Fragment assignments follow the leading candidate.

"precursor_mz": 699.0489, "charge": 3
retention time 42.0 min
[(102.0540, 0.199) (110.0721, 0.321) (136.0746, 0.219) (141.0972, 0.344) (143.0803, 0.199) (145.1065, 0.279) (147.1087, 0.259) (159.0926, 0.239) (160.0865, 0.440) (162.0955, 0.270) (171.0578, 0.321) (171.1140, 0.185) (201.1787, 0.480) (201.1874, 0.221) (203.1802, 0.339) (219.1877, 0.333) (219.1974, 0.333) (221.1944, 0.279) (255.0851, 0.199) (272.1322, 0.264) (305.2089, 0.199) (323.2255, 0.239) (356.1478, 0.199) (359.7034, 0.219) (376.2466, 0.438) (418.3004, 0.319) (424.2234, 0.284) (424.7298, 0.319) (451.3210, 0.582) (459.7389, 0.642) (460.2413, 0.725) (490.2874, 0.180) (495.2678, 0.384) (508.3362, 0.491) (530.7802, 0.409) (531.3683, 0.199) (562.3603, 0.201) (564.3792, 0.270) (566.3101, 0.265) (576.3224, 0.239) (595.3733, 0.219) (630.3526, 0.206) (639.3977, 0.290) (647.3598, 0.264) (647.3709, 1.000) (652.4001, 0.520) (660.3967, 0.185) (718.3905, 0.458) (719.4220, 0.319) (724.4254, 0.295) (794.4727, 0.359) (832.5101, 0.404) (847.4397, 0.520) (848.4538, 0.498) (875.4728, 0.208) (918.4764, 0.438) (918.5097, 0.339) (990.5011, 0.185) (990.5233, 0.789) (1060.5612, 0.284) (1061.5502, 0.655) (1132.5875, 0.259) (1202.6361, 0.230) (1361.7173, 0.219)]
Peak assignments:
m/z 102.0540: imm. E
m/z 376.2466: b1
m/z 451.3210: y1
m/z 508.3362: y2
m/z 576.3224: b3
m/z 595.3733: y3
m/z 647.3709: b4
m/z 652.4001: y4
m/z 718.3905: b5
m/z 794.4727: y6
m/z 847.4397: b6
m/z 918.4764: b7
m/z 1060.5612: b9
m/z 1202.6361: b11
Top hit: [iTRAQ8plex]-AAEAAEAAAAAVAAGSGK[iTRAQ8plex]
Probability correct: 90%
Modified residues: an iTRAQ 8-plex tag on the N-terminus and an iTRAQ 8-plex tag on K18
Formula: C75[13C]14H151N25[15N]2O30
Intensity explained: 28%
Backbone bonds with an ion: 13 of 17
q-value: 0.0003
Taxon: Mus musculus
Observed mass: 2094.125 Da
Order not shown by the fragments: A2-E3

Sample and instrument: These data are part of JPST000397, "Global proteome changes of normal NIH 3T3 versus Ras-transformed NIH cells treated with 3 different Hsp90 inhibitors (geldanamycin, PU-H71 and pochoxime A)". The sample was prepared from Mus musculus. Experimental condition: material: cultured fibroblast cells; time: 24 h treatment; medium: DMEM with 10% fetal bovine serum; mixed in run: normal NIH-3T3 and Ras-transformed NIH-3T3 cells treated with vehicle (DMSO), geldanamycin, PU-H71 or pochoxime A. The proteins underwent trypsin digestion. Instrument of acquisition: TripleTOF 5600.